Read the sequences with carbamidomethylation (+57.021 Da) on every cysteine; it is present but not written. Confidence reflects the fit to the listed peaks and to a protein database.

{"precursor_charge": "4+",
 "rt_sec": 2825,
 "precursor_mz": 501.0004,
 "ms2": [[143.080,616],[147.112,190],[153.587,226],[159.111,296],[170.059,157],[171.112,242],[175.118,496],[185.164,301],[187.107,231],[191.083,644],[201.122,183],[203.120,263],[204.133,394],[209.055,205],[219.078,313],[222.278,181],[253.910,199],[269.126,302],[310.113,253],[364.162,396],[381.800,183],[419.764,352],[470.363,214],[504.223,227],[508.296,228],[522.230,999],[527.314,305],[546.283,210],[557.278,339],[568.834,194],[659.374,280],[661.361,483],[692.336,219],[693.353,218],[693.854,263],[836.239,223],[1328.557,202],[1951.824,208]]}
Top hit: VSMVGHDLKLDNGIGTCGK (confidence 0.90)
Calculated monoisotopic mass: 1999.9819 Da
Precursor mass error: -4.7 ppm
Explained intensity: 28%
Bonds covered: 6 of 18
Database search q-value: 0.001
From protein: Putative peptidase (tldD, A0A0K2GAC9)
Organism: Nitrospira moscoviensis
Neutral mass: 1999.972 Da
Fragment matches:
147.11: y1
159.11: a2
187.11: b2
204.13: y2
310.11: int. GHD
364.16: y3
504.22: y5-H2O
522.23: y5
692.34: y7

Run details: Taxon: Nitrospira moscoviensis. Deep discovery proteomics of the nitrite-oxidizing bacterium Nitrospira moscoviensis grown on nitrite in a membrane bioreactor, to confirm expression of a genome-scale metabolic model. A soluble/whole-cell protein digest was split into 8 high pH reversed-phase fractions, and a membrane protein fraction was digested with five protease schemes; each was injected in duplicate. Sample details: run type: fraction series; strain: M-1; genome: NZ_CP011801.1; material: cells; medium: NOB mineral salts medium with nitrite; setting: membrane bioreactor, steady state; extract: soluble protein fraction, high pH reversed-phase fractionated; fraction: high pH fraction 5. The digestion used trypsin. Instrument used: Q Exactive.